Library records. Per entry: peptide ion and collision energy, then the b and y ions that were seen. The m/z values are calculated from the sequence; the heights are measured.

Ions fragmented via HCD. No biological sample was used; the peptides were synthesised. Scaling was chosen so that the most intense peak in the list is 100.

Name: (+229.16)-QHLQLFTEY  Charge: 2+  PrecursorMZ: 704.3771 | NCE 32
182.081 / 4 <y(1)>
311.124 / 2 <y(2)>
358.229 / 6 <b(1)>
368.719 / 100 <b(4)(2+)>
412.171 / 4 <y(3)>
425.261 / 68 <b(5)(2+)>
495.288 / 24 <b(2)>
498.795 / 13 <b(6)(2+)>
549.319 / 6 <b(7)(2+)>
559.240 / 2 <y(4)>
608.372 / 33 <b(3)>
613.840 / 6 <b(8)(2+)>
736.430 / 39 <b(4)>
849.514 / 29 <b(5)>
996.583 / 17 <b(6)>
1097.630 / 2 <b(7)>
1226.673 / 1 <b(8)>

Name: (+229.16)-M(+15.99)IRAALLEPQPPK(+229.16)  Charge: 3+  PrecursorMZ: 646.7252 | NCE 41
237.168 / 11 <y(2)(2+)>
285.694 / 29 <y(3)(2+)>
376.276 / 76 <y(1)>
394.736 / 2 <b(5)(2+)>
398.250 / 2 <y(5)(2+)>
451.278 / 5 <b(6)(2+)>
473.328 / 85 <y(2)>
507.820 / 4 <b(7)(2+)>
570.381 / 100 <y(3)>
572.341 / 9 <b(8)(2+)>
611.374 / 2 <y(9)(2+)>
620.868 / 4 <b(9)(2+)>
684.897 / 2 <b(10)(2+)>
698.440 / 2 <y(4)>
724.943 / 1 <y(11)(2+)>
781.485 / 3 <y(12)(2+)>
795.493 / 11 <y(5)>
901.549 / 2 <b(6)>
924.535 / 3 <y(6)>
1014.633 / 2 <b(7)>
1037.619 / 2 <y(7)>
1143.676 / 6 <b(8)>
1150.703 / 1 <y(8)>
1561.963 / 1 <y(12)>

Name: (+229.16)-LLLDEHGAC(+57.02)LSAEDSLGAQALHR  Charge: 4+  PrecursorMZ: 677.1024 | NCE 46
156.593 / 3 <y(2)(2+)>
175.119 / 58 <y(1)>
213.135 / 1 <y(3)(2+)>
312.178 / 23 <y(2)>
343.254 / 26 <b(1)>
376.712 / 1 <y(7)(2+)>
425.262 / 16 <y(3)>
456.338 / 25 <b(2)>
475.779 / 51 <b(6)(2+)>
496.299 / 29 <y(4)>
504.290 / 100 <b(7)(2+)>
539.808 / 66 <b(8)(2+)>
569.422 / 12 <b(3)>
619.824 / 49 <b(9)(2+)>
624.358 / 16 <y(5)>
676.366 / 7 <b(10)(2+)>
684.449 / 74 <b(4)>
695.395 / 11 <y(6)>
719.882 / 6 <b(11)(2+)>
752.416 / 49 <y(7)>
813.492 / 54 <b(5)>
819.922 / 2 <b(13)(2+)>
865.500 / 6 <y(8)>
877.435 / 2 <b(14)(2+)>
878.426 / 1 <y(17)(2+)>
950.551 / 8 <b(6)>
952.532 / 6 <y(9)>
1007.572 / 4 <b(7)>
1067.559 / 2 <y(10)>
1078.609 / 4 <b(8)>

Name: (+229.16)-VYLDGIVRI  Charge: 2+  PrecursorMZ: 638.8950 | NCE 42
132.102 / 2 <y(1)>
288.203 / 6 <y(2)>
329.239 / 45 <b(1)>
387.271 / 3 <y(3)>
492.302 / 35 <b(2)>
500.355 / 1 <y(4)>
557.377 / 100 <y(5)>
573.348 / 5 <b(8)(2+)>
605.386 / 20 <b(3)>
672.404 / 31 <y(6)>
720.413 / 44 <b(4)>
777.434 / 42 <b(5)>
785.488 / 5 <y(7)>
890.518 / 21 <b(6)>
948.551 / 9 <y(8)>
989.587 / 6 <b(7)>

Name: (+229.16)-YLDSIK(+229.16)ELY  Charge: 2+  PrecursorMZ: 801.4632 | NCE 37
182.081 / 1 <y(1)>
393.234 / 56 <b(1)>
506.318 / 24 <b(2)>
589.863 / 28 <b(6)(2+)>
621.345 / 100 <b(3)>
654.384 / 68 <b(7)(2+)>
708.377 / 45 <b(4)>
710.926 / 25 <b(8)(2+)>
781.466 / 35 <y(4)>
821.461 / 28 <b(5)>
894.550 / 8 <y(5)>
981.582 / 43 <y(6)>
1096.609 / 16 <y(7)>
1209.693 / 19 <y(8)>